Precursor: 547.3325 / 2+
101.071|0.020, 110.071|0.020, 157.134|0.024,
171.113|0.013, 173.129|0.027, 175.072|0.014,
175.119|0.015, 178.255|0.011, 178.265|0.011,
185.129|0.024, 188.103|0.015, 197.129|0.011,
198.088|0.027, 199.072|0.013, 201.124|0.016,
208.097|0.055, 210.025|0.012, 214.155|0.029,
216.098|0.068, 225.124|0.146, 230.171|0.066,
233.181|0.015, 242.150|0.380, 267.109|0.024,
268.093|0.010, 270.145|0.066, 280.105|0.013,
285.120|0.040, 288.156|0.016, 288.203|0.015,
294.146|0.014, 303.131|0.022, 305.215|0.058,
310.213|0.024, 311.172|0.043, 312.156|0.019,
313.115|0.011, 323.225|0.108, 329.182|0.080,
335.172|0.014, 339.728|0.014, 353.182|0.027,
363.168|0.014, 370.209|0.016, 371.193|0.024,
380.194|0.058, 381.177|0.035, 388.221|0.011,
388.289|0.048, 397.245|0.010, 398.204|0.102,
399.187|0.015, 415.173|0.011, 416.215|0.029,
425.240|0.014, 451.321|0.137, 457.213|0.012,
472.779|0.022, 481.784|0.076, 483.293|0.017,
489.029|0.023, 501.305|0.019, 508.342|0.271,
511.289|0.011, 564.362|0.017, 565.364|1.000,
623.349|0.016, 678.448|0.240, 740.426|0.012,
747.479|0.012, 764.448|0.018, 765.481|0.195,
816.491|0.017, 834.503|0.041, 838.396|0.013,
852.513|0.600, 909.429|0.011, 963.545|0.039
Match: IQSSLGGK[TMTpro] (prob. 99%)
Theoretical neutral mass: 1092.6464 Da | Precursor mass error: +3.7 ppm | Bond coverage: 6 of 7 | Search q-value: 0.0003 | Observed mass: 1092.650 Da | Residues the ladder does not order: I1-Q2
Assignments:
- immonium Q, 101.07
- LG internal, 171.11
- SL-CO internal, 173.13
- SS internal, 175.07
- QS-CO internal, 188.10
- QS-H2O internal, 198.09
- SL internal, 201.12
- a2, 214.16
- QS internal, 216.10
- b2-NH3, 225.12
- b2, 242.15
- SSL-H2O internal, 270.15
- QSS-H2O internal, 285.12
- SSL internal, 288.16
- QSS internal, 303.13
- intact tag, 305.22
- b3-H2O, 311.17
- b3-NH3, 312.16
- b3, 329.18
- y4++, 339.73
- a4, 388.22
- b4-H2O, 398.20
- b4-NH3, 399.19
- b4, 416.22
- y1, 451.32
- y7-H2O++, 481.78
- y2, 508.34
- b5-H2O, 511.29
- y3, 565.36
- y4, 678.45
- y5, 765.48
- y6-H2O, 834.50
- y6, 852.51
- y7-NH3, 963.55

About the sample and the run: The sample under study is from Mus musculus. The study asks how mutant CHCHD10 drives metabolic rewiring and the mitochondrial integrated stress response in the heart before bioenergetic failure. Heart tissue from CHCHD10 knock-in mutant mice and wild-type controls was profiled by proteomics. Experimental condition: material: heart. The digesting enzyme was trypsin. Data were collected with HCD fragmentation on Orbitrap Fusion Lumos.